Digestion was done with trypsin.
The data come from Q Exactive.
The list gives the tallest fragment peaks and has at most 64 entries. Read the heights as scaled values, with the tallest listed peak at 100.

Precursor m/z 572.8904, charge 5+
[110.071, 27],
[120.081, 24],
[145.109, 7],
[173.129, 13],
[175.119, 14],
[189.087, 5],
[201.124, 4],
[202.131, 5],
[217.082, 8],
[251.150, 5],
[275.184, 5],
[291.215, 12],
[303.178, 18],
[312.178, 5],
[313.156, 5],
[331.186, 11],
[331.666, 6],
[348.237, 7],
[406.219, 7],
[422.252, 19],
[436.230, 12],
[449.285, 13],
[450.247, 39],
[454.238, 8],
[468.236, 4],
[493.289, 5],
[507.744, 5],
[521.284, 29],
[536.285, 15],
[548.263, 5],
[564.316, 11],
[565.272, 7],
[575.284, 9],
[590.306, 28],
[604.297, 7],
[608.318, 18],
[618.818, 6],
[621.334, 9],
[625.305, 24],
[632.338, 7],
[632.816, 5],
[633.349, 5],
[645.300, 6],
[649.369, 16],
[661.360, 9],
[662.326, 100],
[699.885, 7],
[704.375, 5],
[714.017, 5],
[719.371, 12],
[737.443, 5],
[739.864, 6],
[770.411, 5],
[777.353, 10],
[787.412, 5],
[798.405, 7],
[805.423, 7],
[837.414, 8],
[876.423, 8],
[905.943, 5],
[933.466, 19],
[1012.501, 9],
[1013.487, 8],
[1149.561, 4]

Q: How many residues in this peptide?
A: It has 22 residues.

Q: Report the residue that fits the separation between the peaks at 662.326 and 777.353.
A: A gap of 115.027 fits aspartate (D), residue mass 115.027.

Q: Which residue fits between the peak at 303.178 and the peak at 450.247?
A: That is a gap of 147.069, so it matches phenylalanine (F) (residue mass 147.068).

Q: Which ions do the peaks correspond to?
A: immonium H = 110.071; immonium F = 120.081; cleaved tag = 145.109; int(SL-28) = 173.129; y_1 = 175.119; int(SE-28) = 189.087; int(SL) = 201.124; b_1 = 202.131; int(SE) = 217.082; int(LH) = 251.150; a_2 = 275.184; b_2 = 303.178; y_5^2 = 331.666; a_3 = 422.252; y_3 = 436.230; b_3 = 450.247; a_4 = 493.289; b_4 = 521.284; int(C[Carbamidomethyl]DK[iTRAQ4plex]) = 548.263; y_4 = 565.272; b_5-18 = 590.306; y_13^3 = 604.297; b_5 = 608.318; y_5-17 = 645.300; y_5 = 662.326; y_10^2 = 699.885; y_16^3 = 714.017; y_6 = 777.353; y_12^2 = 837.414; y_7 = 876.423; y_13^2 = 905.943; y_8 = 1013.487

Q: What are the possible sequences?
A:
1) [iTRAQ4plex]-GTFASLSELHC[Carbamidomethyl]DK[iTRAQ4plex]LHVDPENFR, 99%

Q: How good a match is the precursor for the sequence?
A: The calculated m/z equals 572.8916; accordingly, the error equals -2.1 ppm.

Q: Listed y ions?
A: y1, y3, y4, y5, y6, y7, y8, y10, y12, y13 and y16.

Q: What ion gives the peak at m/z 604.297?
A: The peak at m/z 604.297 comes from y_13^3, that is, the last 13 residues (HCDKLHVDPENFR), charge 3+.

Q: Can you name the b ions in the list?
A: b1, b2, b3, b4 and b5.